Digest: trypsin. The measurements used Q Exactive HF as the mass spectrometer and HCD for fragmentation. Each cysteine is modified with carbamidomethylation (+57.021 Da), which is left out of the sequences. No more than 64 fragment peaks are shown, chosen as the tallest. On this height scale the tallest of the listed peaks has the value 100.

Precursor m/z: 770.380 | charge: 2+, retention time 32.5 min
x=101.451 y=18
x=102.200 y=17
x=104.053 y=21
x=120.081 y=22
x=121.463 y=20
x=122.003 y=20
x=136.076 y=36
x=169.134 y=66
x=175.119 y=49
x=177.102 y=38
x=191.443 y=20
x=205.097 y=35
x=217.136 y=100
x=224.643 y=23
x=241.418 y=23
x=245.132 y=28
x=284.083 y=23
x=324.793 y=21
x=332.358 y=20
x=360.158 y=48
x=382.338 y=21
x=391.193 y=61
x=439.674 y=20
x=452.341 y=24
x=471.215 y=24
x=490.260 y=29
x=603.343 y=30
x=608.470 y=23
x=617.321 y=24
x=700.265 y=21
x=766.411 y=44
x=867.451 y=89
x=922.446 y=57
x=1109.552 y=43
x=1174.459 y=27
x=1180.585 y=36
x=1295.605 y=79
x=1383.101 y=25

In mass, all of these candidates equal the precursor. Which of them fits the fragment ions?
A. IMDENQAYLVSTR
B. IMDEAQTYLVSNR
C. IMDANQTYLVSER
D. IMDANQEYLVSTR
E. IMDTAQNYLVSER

IMDANQTYLVSER, listed as C.

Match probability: 99%
Peaks accounted for:
mz,ion
104.053,imm. M
136.076,imm. Y
175.119,y1
217.136,a2
245.132,b2
360.158,b3
391.193,y3
490.260,y4
603.343,y5
766.411,y6
867.451,y7
1109.552,y9
1180.585,y10
1295.605,y11